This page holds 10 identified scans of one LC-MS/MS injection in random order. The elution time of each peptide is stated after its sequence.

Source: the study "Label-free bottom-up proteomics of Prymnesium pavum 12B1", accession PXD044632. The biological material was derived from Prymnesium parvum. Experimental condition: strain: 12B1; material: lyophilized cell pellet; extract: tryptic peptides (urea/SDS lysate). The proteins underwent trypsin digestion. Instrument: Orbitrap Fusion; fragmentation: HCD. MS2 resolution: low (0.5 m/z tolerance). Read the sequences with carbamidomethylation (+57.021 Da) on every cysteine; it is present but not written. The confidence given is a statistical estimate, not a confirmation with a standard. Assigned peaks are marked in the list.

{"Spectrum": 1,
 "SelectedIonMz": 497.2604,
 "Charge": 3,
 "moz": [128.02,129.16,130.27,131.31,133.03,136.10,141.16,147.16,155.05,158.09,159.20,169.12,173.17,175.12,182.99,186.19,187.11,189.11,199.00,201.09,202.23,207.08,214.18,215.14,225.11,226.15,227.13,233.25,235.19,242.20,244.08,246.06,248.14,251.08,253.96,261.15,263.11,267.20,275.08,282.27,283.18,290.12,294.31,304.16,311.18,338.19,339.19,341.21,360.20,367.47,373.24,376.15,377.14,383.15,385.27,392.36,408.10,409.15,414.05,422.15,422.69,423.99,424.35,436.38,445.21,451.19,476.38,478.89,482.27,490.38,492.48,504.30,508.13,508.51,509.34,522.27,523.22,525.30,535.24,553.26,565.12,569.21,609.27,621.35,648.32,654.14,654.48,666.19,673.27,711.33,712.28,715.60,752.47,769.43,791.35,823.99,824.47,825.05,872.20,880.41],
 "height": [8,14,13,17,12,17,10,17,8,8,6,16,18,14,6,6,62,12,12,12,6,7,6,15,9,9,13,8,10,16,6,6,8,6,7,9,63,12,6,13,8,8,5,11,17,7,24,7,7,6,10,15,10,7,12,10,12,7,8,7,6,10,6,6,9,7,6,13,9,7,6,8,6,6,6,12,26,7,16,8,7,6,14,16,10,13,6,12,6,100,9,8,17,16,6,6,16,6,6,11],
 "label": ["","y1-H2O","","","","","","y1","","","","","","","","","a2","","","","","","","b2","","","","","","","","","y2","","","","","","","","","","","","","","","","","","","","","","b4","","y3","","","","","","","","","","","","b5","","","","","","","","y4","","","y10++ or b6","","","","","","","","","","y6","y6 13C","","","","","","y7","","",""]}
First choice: TIIGPALIGMDCTK [99%]
RT (min): 92.3

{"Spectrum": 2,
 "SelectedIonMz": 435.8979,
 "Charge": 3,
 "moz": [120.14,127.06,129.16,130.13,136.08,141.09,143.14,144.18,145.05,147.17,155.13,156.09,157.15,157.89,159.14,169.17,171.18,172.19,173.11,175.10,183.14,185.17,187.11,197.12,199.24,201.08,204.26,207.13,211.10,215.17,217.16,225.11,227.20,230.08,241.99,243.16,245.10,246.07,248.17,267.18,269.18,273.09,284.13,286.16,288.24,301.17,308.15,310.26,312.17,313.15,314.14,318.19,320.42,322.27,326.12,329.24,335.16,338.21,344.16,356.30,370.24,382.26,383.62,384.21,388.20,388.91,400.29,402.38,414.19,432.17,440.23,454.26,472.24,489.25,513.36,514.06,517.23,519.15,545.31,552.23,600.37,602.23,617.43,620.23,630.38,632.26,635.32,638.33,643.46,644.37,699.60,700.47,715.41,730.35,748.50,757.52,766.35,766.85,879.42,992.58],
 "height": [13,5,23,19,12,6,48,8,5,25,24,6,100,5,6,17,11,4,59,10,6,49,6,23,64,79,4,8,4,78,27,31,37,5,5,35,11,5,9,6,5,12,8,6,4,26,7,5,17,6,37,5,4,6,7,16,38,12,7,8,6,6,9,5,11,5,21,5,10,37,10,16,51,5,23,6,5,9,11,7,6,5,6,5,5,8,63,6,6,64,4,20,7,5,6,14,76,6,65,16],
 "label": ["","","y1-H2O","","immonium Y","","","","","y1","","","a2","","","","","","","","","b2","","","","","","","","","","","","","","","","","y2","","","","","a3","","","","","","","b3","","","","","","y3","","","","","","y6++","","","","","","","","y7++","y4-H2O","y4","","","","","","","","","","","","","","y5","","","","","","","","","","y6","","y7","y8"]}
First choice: LAELLMYHSTK [99%]
RT (min): 64.5

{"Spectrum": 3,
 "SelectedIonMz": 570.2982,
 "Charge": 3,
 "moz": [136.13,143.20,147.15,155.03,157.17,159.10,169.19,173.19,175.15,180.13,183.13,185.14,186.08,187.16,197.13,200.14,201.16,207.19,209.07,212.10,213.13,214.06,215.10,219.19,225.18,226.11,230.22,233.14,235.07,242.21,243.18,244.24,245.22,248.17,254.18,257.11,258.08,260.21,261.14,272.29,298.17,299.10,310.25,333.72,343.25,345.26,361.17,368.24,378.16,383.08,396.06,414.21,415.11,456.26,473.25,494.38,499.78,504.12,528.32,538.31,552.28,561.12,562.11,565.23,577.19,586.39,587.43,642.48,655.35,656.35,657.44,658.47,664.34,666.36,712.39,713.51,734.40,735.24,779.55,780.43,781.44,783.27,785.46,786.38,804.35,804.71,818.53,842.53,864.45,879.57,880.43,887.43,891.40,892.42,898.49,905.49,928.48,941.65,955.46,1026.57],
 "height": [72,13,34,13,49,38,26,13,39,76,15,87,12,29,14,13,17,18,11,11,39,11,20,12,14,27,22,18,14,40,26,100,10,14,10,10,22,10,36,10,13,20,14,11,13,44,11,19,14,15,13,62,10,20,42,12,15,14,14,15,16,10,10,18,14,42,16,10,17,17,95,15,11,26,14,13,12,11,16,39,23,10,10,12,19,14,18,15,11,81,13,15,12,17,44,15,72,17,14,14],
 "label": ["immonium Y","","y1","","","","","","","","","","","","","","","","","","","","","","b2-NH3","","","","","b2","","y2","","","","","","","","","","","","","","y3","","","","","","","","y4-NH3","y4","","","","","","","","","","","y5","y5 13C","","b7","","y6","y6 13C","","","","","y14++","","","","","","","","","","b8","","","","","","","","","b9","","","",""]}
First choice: LKPGGSDYSFAIQTPK [99%]
RT (min): 68.2

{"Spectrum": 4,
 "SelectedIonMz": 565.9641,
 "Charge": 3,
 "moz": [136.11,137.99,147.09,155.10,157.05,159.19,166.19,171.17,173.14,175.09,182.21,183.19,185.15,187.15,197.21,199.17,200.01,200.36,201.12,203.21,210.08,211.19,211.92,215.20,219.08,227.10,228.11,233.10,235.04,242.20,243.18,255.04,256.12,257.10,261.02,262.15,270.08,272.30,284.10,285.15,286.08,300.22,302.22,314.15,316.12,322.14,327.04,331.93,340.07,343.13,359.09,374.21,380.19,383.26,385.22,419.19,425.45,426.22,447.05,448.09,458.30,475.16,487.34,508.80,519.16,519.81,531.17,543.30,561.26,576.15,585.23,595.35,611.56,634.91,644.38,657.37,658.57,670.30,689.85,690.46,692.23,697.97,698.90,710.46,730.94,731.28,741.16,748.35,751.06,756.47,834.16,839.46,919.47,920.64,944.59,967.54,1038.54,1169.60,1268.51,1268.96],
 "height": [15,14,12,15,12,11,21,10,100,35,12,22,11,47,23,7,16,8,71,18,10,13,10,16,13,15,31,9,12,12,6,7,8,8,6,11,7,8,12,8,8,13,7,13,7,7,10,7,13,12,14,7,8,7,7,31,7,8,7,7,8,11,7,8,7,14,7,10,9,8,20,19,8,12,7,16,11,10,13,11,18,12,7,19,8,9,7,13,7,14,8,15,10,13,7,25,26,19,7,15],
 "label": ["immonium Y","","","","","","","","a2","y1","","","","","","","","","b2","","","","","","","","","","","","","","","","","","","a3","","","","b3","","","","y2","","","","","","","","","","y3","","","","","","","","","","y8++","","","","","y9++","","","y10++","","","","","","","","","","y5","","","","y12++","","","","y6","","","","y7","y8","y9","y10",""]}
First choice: SLVQVMAQEYKPFR [99%]
RT (min): 91.7

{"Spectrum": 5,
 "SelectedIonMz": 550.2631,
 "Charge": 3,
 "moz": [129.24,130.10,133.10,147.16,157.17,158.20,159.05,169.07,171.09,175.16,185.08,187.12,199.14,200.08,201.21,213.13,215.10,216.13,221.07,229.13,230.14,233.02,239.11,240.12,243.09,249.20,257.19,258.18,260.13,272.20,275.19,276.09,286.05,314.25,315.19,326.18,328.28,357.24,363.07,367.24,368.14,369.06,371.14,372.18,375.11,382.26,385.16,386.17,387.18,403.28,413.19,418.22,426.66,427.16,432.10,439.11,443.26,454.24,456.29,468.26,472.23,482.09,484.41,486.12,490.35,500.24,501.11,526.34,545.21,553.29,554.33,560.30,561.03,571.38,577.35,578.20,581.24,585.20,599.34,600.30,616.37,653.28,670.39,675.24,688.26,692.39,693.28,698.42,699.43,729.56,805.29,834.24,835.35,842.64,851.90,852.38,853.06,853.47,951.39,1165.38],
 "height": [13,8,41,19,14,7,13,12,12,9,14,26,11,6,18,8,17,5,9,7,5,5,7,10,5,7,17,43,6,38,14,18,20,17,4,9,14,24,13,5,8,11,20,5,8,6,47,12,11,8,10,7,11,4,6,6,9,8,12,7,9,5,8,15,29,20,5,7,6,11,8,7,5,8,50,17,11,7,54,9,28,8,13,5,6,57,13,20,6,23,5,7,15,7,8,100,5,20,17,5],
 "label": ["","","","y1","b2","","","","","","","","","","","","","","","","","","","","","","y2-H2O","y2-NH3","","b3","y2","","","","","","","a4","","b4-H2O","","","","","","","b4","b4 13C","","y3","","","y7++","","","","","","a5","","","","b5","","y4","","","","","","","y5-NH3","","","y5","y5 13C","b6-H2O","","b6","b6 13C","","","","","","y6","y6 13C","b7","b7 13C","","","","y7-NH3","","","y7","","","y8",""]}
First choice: VGDIVDVVCDSSQQK [99%]
RT (min): 74.1

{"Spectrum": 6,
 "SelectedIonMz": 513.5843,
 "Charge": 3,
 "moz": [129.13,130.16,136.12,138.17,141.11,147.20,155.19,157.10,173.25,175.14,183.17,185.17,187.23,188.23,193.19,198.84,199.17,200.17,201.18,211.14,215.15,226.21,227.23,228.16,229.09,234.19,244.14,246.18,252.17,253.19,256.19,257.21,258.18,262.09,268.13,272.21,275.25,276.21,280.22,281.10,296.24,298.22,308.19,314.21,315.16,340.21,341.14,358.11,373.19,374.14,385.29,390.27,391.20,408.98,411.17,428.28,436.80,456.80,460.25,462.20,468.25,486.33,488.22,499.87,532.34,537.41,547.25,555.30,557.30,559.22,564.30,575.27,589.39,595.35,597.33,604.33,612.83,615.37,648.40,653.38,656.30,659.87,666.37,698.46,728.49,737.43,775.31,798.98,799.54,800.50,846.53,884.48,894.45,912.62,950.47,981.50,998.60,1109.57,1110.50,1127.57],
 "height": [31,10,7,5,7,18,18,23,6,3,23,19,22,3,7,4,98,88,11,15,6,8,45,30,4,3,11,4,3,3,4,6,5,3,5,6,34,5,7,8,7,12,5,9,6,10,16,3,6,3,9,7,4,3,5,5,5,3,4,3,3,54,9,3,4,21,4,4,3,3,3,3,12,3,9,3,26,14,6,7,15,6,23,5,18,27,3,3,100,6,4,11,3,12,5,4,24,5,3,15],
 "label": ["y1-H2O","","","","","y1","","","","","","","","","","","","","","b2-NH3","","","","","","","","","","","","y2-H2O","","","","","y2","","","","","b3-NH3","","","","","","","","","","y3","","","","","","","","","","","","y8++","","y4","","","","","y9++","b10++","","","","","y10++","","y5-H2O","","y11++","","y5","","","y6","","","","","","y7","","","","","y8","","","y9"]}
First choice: NLSPENFAEFDKK [99%]
RT (min): 73.2

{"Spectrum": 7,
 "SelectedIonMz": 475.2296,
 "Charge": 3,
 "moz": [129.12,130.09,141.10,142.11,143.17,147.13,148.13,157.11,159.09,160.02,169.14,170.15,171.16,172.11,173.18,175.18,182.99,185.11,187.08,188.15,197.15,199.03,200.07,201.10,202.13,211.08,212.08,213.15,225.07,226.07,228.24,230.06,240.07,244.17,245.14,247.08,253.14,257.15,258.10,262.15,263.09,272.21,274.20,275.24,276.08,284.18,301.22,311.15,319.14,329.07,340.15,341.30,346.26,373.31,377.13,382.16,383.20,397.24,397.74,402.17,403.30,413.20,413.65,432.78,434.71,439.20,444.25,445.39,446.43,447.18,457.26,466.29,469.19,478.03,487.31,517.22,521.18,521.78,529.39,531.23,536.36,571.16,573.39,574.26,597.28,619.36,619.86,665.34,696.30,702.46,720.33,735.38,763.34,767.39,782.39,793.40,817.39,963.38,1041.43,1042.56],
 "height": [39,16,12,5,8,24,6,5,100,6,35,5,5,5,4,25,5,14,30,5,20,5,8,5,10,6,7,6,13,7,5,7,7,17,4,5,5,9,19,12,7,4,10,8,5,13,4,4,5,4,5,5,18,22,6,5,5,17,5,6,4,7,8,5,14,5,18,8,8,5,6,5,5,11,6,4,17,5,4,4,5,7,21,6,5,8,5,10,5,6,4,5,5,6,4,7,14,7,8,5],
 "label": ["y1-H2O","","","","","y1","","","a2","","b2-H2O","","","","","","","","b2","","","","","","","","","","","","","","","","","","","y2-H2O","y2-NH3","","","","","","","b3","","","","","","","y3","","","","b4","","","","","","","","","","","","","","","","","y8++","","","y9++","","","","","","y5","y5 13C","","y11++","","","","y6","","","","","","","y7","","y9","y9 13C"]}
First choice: DAPVSHDEQVAQK [99%]
RT (min): 18.1

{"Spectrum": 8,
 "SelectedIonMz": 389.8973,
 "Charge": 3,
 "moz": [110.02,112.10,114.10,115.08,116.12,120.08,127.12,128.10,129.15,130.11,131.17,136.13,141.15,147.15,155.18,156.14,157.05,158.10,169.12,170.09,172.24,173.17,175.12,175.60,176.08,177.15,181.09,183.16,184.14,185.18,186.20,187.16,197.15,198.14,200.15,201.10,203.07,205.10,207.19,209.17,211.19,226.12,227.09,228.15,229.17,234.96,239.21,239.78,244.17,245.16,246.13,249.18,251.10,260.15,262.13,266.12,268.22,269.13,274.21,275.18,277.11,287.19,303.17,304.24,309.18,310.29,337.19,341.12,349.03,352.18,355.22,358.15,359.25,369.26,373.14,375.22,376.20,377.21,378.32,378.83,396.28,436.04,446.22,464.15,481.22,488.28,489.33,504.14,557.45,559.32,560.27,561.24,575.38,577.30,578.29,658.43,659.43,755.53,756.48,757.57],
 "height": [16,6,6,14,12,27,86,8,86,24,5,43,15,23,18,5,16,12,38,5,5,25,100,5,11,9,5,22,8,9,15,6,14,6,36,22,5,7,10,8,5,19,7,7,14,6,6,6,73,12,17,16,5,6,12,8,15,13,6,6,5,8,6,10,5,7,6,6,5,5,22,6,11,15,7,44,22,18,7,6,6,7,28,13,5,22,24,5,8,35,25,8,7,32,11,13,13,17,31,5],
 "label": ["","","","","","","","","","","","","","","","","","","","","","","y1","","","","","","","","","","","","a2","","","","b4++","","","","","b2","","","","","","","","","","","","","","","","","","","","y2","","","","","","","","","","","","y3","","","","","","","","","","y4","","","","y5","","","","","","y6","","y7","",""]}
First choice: NLGKPVALAER [99%]
RT (min): 36.7

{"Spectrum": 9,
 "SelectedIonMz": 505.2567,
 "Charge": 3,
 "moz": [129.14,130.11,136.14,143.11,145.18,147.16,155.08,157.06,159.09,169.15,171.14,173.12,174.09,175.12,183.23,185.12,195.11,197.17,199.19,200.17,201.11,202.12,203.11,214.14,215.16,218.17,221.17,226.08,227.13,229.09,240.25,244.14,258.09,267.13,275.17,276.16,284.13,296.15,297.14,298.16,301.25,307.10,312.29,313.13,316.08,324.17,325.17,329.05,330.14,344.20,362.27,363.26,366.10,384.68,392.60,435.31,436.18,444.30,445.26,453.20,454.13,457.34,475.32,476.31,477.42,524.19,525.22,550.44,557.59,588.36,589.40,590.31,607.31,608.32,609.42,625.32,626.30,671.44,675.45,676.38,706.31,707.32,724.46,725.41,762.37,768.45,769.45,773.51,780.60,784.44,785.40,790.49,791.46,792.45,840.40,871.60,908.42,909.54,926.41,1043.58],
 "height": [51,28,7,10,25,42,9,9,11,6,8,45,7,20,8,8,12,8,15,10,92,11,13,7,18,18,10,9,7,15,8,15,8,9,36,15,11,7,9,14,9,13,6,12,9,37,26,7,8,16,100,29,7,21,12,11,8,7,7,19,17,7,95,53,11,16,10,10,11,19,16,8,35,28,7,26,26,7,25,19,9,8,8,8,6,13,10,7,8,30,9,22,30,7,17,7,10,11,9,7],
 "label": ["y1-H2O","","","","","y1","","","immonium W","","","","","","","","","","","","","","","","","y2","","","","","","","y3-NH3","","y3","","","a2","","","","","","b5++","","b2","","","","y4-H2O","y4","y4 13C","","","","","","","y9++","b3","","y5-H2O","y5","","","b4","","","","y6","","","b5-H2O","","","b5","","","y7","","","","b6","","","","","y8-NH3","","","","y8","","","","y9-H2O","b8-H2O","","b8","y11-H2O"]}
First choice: WHEATVDSLISGAK [99%]
RT (min): 76.2

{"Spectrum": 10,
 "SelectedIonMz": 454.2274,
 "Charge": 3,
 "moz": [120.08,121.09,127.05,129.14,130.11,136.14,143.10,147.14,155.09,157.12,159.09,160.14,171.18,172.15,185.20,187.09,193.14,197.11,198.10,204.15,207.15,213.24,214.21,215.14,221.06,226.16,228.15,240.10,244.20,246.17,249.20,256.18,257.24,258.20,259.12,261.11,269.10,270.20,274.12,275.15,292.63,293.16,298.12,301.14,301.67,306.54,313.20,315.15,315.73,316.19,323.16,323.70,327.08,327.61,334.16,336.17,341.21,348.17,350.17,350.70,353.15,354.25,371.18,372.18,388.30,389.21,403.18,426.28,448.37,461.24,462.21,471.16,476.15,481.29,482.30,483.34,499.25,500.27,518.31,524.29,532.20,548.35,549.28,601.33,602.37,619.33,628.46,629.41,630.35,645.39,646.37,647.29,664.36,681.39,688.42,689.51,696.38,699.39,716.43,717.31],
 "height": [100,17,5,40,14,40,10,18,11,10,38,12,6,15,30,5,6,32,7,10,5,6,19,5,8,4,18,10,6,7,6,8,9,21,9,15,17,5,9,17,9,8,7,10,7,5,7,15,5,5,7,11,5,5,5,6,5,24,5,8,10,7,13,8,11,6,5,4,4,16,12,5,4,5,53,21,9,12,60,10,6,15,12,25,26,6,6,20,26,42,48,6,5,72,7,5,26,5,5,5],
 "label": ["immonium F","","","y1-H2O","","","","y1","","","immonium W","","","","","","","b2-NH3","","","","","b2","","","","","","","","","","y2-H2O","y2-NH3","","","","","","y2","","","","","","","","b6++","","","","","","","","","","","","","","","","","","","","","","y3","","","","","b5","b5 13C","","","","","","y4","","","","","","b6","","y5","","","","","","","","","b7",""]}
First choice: GRPGNFSPSWQK [99%]
RT (min): 44.8